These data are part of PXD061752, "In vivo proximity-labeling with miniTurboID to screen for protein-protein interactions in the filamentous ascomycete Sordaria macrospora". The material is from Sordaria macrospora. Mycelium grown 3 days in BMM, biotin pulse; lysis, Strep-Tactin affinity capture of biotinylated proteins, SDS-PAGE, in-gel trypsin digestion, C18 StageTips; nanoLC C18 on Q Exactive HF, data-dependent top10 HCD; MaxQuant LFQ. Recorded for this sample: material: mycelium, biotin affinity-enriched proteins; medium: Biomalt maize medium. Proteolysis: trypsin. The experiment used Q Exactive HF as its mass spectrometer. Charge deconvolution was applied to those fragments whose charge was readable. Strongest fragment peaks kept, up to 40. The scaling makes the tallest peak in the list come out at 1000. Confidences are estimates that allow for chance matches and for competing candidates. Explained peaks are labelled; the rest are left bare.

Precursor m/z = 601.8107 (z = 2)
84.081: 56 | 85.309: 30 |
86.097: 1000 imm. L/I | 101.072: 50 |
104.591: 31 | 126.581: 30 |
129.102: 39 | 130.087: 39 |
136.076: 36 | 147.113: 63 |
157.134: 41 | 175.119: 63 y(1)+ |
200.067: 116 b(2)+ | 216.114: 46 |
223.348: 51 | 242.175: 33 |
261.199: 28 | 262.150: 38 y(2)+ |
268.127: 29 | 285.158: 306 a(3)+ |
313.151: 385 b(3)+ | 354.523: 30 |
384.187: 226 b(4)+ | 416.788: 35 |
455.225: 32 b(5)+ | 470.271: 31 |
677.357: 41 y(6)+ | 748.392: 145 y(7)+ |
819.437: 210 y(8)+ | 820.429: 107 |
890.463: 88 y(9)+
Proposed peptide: (fo)-GNLAAATNSLSR - 0.90
Monoisotopic mass: 1201.6051 Da; Matched intensity: 77%; Cleavages seen: 7 of 11; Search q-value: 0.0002; Taxon: Sordaria macrospora; Precursor neutral mass: 1201.607 Da; Order taken from the database: G1-N2, T7-L10